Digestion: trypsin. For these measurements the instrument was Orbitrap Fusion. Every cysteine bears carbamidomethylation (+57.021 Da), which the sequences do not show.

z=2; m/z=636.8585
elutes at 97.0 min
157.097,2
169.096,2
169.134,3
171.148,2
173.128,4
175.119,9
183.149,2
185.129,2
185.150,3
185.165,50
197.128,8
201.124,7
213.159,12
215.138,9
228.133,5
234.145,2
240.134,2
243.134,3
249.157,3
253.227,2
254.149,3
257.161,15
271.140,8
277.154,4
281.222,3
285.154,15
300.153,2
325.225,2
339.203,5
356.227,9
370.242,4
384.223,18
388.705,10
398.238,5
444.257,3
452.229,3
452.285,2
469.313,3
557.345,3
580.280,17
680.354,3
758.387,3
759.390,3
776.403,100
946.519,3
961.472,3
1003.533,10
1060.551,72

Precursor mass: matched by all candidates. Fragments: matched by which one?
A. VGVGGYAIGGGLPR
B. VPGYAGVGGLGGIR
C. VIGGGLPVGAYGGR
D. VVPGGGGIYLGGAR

The answer is C, VIGGGLPVGAYGGR. Matched b and y ions stand at 2 for A, 4 for B, 9 for C and 1 for D.

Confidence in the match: firm, 99%
Peak identities: 175.119 [y1]; 452.229 [y4]; 580.280 [y6]; 776.403 [y8]; 388.705 [y8++]; 1003.533 [y11]; 1060.551 [y12]; 213.159 [b2]; 384.223 [b5]; 185.165 [a2]; 356.227 [a5]; 157.097 [internal-VG]; 169.134 [internal-PV-CO]; 197.128 [internal-PV]; 228.133 [internal-IGG]; 254.149 [internal-PVG]; 285.154 [internal-IGGG]